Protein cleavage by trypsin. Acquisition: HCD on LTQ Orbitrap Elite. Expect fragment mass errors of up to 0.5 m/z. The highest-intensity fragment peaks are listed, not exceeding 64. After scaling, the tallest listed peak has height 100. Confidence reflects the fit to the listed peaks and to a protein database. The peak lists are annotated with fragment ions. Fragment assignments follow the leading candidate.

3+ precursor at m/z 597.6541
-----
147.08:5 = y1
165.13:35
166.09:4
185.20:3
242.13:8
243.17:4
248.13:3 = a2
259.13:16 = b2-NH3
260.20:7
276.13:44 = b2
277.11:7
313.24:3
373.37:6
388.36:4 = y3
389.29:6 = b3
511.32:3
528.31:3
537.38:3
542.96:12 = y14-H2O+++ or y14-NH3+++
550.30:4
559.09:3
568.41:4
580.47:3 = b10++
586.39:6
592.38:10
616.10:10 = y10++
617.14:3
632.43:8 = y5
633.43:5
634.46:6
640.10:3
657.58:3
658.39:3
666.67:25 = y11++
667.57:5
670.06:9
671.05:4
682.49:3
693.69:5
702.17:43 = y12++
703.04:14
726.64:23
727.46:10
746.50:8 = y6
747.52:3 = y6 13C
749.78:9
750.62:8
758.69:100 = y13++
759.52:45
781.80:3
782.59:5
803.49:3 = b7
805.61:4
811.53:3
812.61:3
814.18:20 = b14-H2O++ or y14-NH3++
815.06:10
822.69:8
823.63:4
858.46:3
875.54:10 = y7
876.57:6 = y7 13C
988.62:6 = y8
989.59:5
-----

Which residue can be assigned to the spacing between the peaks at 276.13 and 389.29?
The step is 113.16; leucine or isoleucine (L/I) has residue mass 113.08 and matches it.

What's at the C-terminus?
Lysine [K].

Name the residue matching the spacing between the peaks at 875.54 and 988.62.
The step is 113.08; leucine or isoleucine (L/I) has residue mass 113.08 and matches it.

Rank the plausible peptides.
FQLATNQLENPM[Oxidation]KLK 99%